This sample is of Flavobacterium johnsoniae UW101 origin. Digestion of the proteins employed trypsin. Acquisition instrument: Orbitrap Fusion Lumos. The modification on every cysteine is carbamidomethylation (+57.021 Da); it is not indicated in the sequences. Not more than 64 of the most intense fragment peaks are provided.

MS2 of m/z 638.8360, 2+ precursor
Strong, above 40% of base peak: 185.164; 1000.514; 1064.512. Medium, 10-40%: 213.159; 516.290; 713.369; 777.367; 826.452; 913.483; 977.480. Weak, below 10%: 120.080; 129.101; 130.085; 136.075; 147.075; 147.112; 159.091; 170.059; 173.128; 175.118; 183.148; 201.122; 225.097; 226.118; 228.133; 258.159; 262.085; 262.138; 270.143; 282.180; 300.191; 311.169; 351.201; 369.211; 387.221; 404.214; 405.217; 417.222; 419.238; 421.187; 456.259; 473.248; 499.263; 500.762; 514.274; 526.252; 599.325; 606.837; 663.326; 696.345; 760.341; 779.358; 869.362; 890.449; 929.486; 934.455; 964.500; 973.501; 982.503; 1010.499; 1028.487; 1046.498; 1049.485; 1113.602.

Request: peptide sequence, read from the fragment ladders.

The 2+ precursor ion, m/z 638.8360, has neutral mass 1275.657 Da.

y series, read from the C-terminus, starting from water plus a proton (19.018):
y1 175.118: +156.100 = R
y3 419.238: +244.120 = possibly F + P, or L/I + M
y4 516.290: +97.052 = P
y5 663.326: +147.036 = M(+15.99)
y6 777.367: +114.041 = N
y7 890.449: +113.082 = L/I
y8 977.480: +87.031 = S
y9 1064.512: +87.032 = S
Difference between MH+ and the last y ion: 212.15 = possibly L/I + V

b series from the N-terminal end, starting value H+ (1.007):
b2 213.159: +212.152 = possibly L/I + V
b3 300.191: +87.032 = S
b4 387.221: +87.030 = S

These singly charged ions give only part of the sequence: [gap 212.152]SSLNM[Oxidation]P[gap 244.120]R. L stands for leucine or isoleucine, which have the same mass.

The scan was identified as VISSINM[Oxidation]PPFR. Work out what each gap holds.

VI accounts for the 212.152 gap (calc. 212.152).
PF accounts for the 244.120 gap (calc. 244.121).
The peptide's calculated mass is 1275.665 Da.

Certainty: 99%
Annotated peaks: 1000.514 y9-CH4SO, 185.164 a2, 1064.512 y9, 516.290 y4, 213.159 b2, 777.367 y6, 713.369 y6-CH4SO, 913.483 y8-CH4SO, 977.480 y8, 826.452 y7-CH4SO, 499.263 y4-NH3, 890.449 y7, 663.326 y5, 369.211 b4-H2O, 175.118 y1, 201.122 int IS, 300.191 b3, 599.325 y5-CH4SO, 282.180 b3-H2O, 173.128 int IS-CO, 1046.498 y9-H2O, 419.238 y3, 262.085 int NM[Oxidation], 1113.602 y10-CH4SO, 120.080 immonium F, 228.133 int IN, 606.837 parent-CH4SO(2+), 387.221 b4, 760.341 y6-NH3